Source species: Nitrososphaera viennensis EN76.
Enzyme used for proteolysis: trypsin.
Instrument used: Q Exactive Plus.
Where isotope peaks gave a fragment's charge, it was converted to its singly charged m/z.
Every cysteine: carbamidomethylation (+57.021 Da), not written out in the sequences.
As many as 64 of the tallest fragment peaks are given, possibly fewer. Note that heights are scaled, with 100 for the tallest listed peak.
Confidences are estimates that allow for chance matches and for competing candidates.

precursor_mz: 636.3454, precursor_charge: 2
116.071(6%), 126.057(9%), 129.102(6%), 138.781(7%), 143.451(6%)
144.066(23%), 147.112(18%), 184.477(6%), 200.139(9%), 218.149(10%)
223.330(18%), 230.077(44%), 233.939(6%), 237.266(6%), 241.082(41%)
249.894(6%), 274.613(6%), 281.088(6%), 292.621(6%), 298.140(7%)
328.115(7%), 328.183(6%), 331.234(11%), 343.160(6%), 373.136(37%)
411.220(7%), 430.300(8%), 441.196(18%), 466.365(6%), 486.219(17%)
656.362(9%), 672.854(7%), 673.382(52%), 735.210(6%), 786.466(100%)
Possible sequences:
1) (ac)-TDNIIQDVLAK - 99%
Chemical formula: C55H94N14O20
Share of listed intensity explained: 75%
Bond coverage: 8 of 10
Measured neutral mass: 1270.676 Da
Ion assignments: 116.071 -> a1, 129.102 -> y1-H2O, 144.066 -> b1, 147.112 -> y1, 200.139 -> y2-H2O, 218.149 -> y2, 230.077 -> int DN, 241.082 -> b2-H2O, 328.183 -> int DVL, 331.234 -> y3, 343.160 -> int DNI, 373.136 -> b3, 430.300 -> y4, 486.219 -> b4, 656.362 -> y6-NH3, 673.382 -> y6, 786.466 -> y7